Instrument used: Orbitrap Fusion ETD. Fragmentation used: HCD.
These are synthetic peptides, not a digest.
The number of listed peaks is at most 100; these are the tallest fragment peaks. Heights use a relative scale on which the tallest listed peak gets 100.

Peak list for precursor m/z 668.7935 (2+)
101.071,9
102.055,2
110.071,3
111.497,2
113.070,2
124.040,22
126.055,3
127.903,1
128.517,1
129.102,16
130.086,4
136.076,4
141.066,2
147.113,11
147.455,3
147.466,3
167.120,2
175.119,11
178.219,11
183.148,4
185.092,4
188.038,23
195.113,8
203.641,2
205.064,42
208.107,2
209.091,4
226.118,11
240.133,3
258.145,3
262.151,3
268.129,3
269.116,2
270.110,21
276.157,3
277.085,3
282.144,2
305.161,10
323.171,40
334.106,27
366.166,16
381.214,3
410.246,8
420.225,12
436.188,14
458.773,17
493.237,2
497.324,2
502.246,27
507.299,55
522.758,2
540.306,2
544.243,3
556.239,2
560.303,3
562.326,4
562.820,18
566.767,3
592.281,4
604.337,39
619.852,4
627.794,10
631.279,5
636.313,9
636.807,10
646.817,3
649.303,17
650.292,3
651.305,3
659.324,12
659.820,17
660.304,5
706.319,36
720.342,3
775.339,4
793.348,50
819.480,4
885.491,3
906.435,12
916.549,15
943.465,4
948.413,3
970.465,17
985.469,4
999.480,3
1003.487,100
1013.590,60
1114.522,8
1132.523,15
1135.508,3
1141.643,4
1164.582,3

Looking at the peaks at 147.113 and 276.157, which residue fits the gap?
A gap of 129.044 fits glutamate (E), residue mass 129.043.

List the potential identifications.
GM(ox)EPLSGGGVC(cam)EK
Est. probability: 90%

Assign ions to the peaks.
147.113: y1, 276.157: y2, 436.188: y3, 592.281: y5, 649.303: y6, 706.319: y7, 793.348: y8, 906.435: y9, 1003.487: y10, 502.246: y10²⁺, 1132.523: y11, 566.767: y11²⁺, 205.064: b2, 334.106: b3, 544.243: b5, 631.279: b6, 129.102: y1-H2O, 130.086: y1-NH3, 258.145: y2-H2O, 775.339: y8-H2O, 985.469: y10-H2O, 493.237: y10-H2O²⁺, 1114.522: y11-H2O, 141.066: b2-CH4SO, 270.110: b3-CH4SO, 636.807: parent-CH4SO²⁺, 102.055: imm(E)

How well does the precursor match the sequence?
Calculated m/z: 668.7972; error: -5.6 ppm.

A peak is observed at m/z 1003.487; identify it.
That's y10 at m/z 1003.487, in other words the last 10 residues (PLSGGGVCEK), charge 1+.